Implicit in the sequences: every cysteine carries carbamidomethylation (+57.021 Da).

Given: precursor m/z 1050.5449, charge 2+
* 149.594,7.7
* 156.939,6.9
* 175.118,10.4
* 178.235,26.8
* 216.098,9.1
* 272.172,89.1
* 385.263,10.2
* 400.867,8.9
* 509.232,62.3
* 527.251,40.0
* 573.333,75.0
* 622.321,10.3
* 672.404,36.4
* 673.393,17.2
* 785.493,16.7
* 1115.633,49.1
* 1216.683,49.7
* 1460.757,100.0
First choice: [-17.0265]-QLTNSLDETTTQIVTSIPR
Estimated confidence: confident, 99%
Mods: cyclisation to pyroglutamate on the N-terminus | Chemical formula: C89H150N24O34 | Mass error: +0.3 ppm | Intensity explained: 89% | Bonds covered: 10 of 18 | Taxon: Trichoplusia ni
Annotation: {"y1": 175.12, "y2": 272.17, "y3": 385.26, "y5": 573.33, "y6": 672.40, "y7": 785.49, "y10": 1115.63, "y11": 1216.68, "y13": 1460.76, "b5": 527.25, "b5-H2O": 509.23, "b6-H2O": 622.32, "TN internal": 216.10}

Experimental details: Organisms in this study: Spodoptera frugiperda and Trichoplusia ni. Sample details: strain: High Five; material: cells; extract: tryptic peptides, high pH reversed-phase prefractionated; method: MaxQuant Andromeda peak list, HCD FTMS. Digestion enzyme: trypsin. Peaks come from MaxQuant's processed lists, in which most multiply charged fragments are given as 1+.